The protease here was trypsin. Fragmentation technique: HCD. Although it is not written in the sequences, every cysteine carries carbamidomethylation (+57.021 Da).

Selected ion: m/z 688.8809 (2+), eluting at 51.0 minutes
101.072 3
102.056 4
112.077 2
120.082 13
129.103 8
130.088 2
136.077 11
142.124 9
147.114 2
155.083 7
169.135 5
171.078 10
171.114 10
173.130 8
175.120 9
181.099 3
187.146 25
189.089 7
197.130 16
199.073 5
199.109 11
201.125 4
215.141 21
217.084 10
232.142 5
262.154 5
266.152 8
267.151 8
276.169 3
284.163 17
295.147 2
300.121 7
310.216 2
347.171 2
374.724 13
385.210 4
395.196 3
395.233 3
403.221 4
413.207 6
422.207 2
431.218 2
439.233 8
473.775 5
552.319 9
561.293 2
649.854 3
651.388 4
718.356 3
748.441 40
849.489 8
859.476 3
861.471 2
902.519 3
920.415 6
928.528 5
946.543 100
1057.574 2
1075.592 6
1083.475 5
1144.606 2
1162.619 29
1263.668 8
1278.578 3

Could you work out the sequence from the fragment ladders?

The precursor at m/z 688.8809, charge 2+, has a neutral mass of 1375.747 Da.

y series, reading in from the C-terminus, initial value water plus a proton (19.018):
y1 175.120: +156.102 = R
y2 276.169: +101.049 = T
y3 439.233: +163.064 = Y
y4 552.319: +113.086 = L/I
y5 651.388: +99.069 = V
y6 748.441: +97.053 = P
y7 849.489: +101.048 = T
y8 946.543: +97.054 = P
y9 1075.592: +129.049 = E
y10 1162.619: +87.027 = S
y11 1263.668: +101.049 = T
Last y -> MH+ (whole peptide): 113.09 = L/I

Here is the b series, read from the N-terminus and starting from a proton (1.007):
b2 215.141: +214.134 = maybe L/I + T; order not shown
b4 431.218: +216.077 = maybe D + T, or E + S; order not shown

We match the spectrum to ITSEPTPVIYTR, calculated mass 1375.735 Da. These steps cannot tell L from I.

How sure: 0.99
Fragment ions: 102.06 imm(E), 136.08 imm(Y), 171.08 int. TS-H2O, 171.11 int. PT-CO, 175.12 y1, 181.10 int. PT-H2O, 187.15 a2, 189.09 int. TS, 197.13 b2-H2O, 199.07 int. SE-H2O, 199.11 int. PT, 215.14 b2, 217.08 int. SE, 276.17 y2, 284.16 b3-H2O, 310.22 int. PVI, 374.72 y6^2, 395.23 int. PTPV, 403.22 a4, 413.21 b4-H2O, 422.21 y3-NH3, 431.22 b4, 439.23 y3, 473.78 y8^2, 552.32 y4, 651.39 y5, 748.44 y6, 849.49 y7, 928.53 y8-H2O, 946.54 y8, 1057.57 y9-H2O, 1075.59 y9, 1144.61 y10-H2O, 1162.62 y10, 1263.67 y11